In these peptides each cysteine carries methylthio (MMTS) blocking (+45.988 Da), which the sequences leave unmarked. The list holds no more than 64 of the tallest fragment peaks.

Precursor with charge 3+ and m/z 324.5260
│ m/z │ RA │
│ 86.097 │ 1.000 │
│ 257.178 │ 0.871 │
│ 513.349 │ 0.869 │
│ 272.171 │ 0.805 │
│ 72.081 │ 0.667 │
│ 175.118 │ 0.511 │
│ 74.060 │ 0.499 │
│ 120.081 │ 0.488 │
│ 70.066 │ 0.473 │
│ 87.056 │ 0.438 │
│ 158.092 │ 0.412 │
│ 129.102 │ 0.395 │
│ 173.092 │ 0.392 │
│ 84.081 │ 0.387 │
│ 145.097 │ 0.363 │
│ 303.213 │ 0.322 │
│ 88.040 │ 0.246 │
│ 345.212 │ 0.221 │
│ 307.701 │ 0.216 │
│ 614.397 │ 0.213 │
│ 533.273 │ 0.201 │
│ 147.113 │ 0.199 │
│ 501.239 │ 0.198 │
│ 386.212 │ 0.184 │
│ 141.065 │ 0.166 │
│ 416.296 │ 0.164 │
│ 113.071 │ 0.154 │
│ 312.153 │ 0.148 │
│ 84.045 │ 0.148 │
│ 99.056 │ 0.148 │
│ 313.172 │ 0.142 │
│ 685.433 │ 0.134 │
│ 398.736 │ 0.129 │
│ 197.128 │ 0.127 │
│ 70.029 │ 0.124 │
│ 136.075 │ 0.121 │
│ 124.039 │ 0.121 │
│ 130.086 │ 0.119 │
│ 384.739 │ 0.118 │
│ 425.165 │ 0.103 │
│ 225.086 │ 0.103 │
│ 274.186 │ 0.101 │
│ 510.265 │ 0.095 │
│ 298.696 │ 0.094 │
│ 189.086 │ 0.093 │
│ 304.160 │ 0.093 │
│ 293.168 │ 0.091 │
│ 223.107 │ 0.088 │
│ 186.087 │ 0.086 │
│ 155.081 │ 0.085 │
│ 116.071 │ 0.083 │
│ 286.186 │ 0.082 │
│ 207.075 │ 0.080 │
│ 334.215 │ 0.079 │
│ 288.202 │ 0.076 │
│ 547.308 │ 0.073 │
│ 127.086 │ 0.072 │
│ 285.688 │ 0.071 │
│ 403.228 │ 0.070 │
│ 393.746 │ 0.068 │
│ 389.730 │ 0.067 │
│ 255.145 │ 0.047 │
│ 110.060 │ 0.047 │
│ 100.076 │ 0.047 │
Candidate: NATATPIKR
Confidence: 99%
Competing matches: -
Formula: C41H74N14O13
Intensity explained: 54%
From protein: Phospholipid-transporting ATPase DRS2 (DRS2, P39524)
Location: 429-437
Order taken from the database: N1-A2
Fragment ions: [(70.066, "P immonium"), (74.060, "T immonium"), (84.081, "K-NH3 immonium"), (86.097, "L/I immonium"), (87.056, "a1"), (145.097, "int(AT-CO)"), (155.081, "int(AT-H2O)"), (158.092, "a2"), (173.092, "int(AT)"), (175.118, "y1"), (186.087, "b2"), (257.178, "y4 2+"), (286.186, "y2-NH3"), (298.696, "y5-H2O 2+"), (303.213, "y2"), (307.701, "y5 2+"), (334.215, "y6-H2O 2+"), (384.739, "y7-H2O 2+"), (393.746, "y7 2+"), (416.296, "y3"), (513.349, "y4"), (614.397, "y5"), (685.433, "y6")]

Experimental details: Sample source (organism): Saccharomyces cerevisiae. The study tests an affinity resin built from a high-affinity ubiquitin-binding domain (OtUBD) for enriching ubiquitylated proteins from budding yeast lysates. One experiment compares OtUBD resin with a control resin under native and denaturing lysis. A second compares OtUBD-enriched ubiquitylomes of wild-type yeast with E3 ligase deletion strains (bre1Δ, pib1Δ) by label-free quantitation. Conditions of this sample: material: whole cell lysate, affinity pulldown eluate; medium: YPD; time: mid-exponential phase. Proteins were proteolysed with trypsin. Which instrument? Q Exactive.